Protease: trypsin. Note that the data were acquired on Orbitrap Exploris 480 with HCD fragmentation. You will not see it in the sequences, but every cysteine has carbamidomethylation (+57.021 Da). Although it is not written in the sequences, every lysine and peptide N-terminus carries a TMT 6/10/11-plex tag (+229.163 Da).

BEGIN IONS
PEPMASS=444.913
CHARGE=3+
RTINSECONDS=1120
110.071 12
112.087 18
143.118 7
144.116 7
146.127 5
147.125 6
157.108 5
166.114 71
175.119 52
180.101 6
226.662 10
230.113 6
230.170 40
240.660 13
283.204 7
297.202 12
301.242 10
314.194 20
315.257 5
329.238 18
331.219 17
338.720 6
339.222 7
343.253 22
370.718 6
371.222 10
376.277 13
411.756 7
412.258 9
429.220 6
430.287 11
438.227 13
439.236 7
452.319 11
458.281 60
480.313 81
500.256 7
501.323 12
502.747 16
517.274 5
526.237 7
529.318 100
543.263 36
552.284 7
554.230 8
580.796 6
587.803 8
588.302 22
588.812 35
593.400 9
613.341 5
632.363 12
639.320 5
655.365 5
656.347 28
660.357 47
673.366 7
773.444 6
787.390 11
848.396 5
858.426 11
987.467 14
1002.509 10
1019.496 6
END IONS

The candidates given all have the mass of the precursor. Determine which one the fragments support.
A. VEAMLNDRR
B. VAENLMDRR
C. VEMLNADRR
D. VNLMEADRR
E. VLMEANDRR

Answer: A
The b and y ion matches total 12 for A, 7 for B, 8 for C, 6 for D and 7 for E.

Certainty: 0.99
Explained peaks:
| m/z | ion |
|---|---|
| 175.12 | y1 |
| 331.22 | y2 |
| 166.11 | y2^2+ |
| 673.37 | y5 |
| 438.23 | y7^2+ |
| 502.75 | y8^2+ |
| 329.24 | b1 |
| 458.28 | b2 |
| 529.32 | b3 |
| 660.36 | b4 |
| 773.44 | b5 |
| 1002.51 | b7 |
| 157.11 | y1-H2O |
| 314.19 | y2-NH3 |
| 429.22 | y3-NH3 |
| 543.26 | y4-NH3 |
| 655.37 | y5-H2O |
| 656.35 | y5-NH3 |
| 787.39 | y6-NH3 |
| 858.43 | y7-NH3 |
| 987.47 | y8-NH3 |
| 301.24 | a1 |
| 430.29 | a2 |
| 501.32 | a3 |
| 632.36 | a4 |
| 439.24 | prec-NH3^3+ |
| 112.09 | imm. R-NH3 |
| 230.17 | intact tag |